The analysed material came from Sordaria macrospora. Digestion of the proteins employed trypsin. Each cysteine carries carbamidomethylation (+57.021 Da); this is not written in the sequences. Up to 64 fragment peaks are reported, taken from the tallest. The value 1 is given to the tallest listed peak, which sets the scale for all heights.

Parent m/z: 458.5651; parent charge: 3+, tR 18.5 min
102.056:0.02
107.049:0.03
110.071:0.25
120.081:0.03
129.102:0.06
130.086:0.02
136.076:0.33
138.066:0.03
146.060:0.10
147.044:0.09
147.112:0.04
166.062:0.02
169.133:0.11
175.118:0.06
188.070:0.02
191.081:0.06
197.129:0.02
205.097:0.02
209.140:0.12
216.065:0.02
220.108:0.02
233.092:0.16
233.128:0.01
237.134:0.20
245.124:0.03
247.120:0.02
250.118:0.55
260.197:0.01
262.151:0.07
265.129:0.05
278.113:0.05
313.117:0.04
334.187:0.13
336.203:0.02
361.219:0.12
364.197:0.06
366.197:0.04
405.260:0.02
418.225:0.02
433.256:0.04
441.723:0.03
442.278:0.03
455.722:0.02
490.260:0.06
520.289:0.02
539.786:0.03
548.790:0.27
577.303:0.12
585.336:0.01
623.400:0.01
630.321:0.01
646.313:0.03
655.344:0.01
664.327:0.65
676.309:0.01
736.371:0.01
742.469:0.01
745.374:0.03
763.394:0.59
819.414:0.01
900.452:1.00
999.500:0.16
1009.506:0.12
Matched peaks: 175.118: y1, 262.151: y2, 361.219: y3, 490.260: y4, 664.327: y6, 763.394: y7, 900.452: y8, 548.790: y10^2, 366.197: y10^3, 630.321: y11^2, 278.113: b2, 245.124: y2-NH3, 646.313: y6-H2O, 441.723: y8-H2O^2, 539.786: y10-H2O^2, 250.118: a2, 169.133: internal-PV-CO, 197.129: internal-PV, 209.140: internal-VH-CO, 237.134: internal-VH, 334.187: internal-PVH, 336.203: internal-VHV, 433.256: internal-PVHV, 520.289: internal-PVHVS, 102.056: imm(E), 110.071: imm(H), 136.076: imm(Y)
Call: NYPVHVSSEVSR
Est. probability: 99%
Modifications: none
Monoisotopic mass: 1372.6735 Da
Precursor mass error: -0.0 ppm
Share of listed intensity explained: 76%
Bond coverage: 9 of 11
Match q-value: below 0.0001
Measured neutral mass: 1372.673 Da
Stretches of unproven order: P3-V4